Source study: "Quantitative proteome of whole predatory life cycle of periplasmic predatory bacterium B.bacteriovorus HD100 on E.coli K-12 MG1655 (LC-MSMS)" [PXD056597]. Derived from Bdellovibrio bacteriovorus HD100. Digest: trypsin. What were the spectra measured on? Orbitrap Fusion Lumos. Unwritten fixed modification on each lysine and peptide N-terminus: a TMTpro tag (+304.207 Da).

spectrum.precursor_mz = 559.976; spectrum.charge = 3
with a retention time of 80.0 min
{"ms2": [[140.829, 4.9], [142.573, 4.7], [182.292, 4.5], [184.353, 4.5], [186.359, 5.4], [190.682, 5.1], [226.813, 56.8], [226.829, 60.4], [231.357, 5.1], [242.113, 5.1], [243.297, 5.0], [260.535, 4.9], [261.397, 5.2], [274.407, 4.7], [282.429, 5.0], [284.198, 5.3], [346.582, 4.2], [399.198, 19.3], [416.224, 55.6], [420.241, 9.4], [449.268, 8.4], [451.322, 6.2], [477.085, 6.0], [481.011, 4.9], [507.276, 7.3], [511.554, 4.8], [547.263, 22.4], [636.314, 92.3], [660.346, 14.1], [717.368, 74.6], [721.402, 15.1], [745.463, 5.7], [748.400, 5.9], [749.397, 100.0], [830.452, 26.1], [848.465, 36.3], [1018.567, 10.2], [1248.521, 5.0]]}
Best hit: DSEIVLGLMPGSR, very high, 99%
Modified residues: only the fixed ones; Calculated mass: 1676.9092 Da; Share of listed intensity explained: 68%; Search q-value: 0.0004; From protein: Lipid-A-disaccharide synthase (lpxB, Q6MMX5); Location: 189-201; Neutral mass: 1676.906 Da; Order not shown by the fragments: P10-R13
Peak assignments:
242.113 → internal PGS
284.198 → internal LGL
399.198 → y4-NH3+
416.224 → y4+
420.241 → b1+
507.276 → b2+
547.263 → y5+
636.314 → b3+
660.346 → y6+
717.368 → y7+
721.402 → a4+
749.397 → b4+
830.452 → y8+
848.465 → b5+
1018.567 → b7+